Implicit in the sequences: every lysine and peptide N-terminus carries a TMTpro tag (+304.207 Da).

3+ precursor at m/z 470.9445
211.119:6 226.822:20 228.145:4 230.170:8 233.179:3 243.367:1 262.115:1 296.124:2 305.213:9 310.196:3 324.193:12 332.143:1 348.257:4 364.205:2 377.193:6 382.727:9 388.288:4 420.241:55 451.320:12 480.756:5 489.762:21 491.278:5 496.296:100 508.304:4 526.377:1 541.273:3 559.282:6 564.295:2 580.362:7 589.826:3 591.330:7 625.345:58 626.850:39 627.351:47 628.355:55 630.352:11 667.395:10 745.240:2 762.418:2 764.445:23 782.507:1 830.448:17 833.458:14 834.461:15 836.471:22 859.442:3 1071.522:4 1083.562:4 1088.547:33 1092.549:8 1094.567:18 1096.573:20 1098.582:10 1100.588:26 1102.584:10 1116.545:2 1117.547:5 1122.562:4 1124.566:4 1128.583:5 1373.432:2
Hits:
  DARPSEK | 99%
Monoisotopic mass: 1409.8124 Da; Bond coverage: 6 of 6; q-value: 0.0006; Protein match: Putative hydrolase (Bd0978, Q6MP85); Position in protein: 139-145; Species: Bdellovibrio bacteriovorus; Measured neutral mass: 1409.812 Da; Order not shown by the fragments: none
Interpreted peaks: y1 at 451.320, y2 at 580.362, y3 at 667.395, y4 at 764.445, y4++ at 382.727, y6++ at 496.296, b1 at 420.241, b2 at 491.278, b3++ at 324.193, b6++ at 480.756, b3-NH3 at 630.352, b4-NH3++ at 364.205, whole tag at 305.213

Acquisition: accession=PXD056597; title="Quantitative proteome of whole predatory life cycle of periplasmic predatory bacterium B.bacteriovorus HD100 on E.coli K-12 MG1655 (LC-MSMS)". This one is from Bdellovibrio bacteriovorus HD100. Recorded for this sample: strain: HD100 and K-12 MG1655; material: cell pellet; genotype: wild type; medium: Ca/HEPES buffer. The proteins had been digested by trypsin. Measured on Orbitrap Fusion Lumos.